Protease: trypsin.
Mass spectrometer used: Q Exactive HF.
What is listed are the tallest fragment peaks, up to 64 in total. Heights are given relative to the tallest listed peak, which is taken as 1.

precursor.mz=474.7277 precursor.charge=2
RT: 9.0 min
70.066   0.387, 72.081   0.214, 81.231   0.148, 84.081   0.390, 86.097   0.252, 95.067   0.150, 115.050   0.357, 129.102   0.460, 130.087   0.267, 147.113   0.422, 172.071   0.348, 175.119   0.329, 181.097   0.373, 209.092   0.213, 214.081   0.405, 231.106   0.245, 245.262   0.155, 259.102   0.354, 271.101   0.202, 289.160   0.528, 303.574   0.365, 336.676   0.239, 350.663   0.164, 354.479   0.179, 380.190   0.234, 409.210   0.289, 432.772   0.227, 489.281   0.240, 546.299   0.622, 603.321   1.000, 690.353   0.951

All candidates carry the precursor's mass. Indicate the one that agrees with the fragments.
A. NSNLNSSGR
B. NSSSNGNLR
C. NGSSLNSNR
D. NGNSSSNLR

NGSSLNSNR, choice C.

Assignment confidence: confident, 98%
Annotation: 175.12 (y1+ +R), 289.16 (y2+ +N), 603.32 (y5+ +LNS), 690.35 (y6+ +S), 172.07 (b2+ +NG), 259.10 (b3+ +S), 336.68 (y6-H2O++), 380.19 (y7-H2O++), 231.11 (a3+), 86.10 (imm. L/I)